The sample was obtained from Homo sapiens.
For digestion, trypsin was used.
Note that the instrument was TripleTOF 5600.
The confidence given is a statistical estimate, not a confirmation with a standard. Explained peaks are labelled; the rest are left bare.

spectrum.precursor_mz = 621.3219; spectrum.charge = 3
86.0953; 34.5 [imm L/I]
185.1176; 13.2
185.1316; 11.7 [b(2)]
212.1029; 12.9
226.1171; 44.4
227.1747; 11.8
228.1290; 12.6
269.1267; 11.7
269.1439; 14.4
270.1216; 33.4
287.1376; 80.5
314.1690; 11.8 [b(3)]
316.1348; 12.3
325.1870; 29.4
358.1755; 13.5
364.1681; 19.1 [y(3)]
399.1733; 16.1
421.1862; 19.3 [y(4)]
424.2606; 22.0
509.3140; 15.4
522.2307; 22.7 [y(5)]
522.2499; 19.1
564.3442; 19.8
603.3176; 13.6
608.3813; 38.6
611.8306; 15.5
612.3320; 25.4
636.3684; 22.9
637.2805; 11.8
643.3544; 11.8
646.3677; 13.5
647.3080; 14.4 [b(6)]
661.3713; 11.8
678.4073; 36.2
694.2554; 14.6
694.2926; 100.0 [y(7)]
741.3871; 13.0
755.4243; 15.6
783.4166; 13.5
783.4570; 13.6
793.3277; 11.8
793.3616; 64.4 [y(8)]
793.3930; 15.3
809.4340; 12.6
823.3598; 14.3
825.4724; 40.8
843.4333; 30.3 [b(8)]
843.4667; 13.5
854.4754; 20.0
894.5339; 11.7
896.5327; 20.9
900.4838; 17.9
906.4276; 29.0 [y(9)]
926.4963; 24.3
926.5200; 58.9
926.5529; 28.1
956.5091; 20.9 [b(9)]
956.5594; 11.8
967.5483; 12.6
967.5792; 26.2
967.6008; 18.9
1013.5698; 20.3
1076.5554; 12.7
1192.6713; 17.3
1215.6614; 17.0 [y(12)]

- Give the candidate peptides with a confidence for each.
  ALEFGEPVLLVGDTGC(cam)GK (99%)

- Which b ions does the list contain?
  b2, b3, b6, b8 and b9.

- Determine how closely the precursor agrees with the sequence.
  The m/z should be 621.3170 in theory, so the error is +7.9 ppm.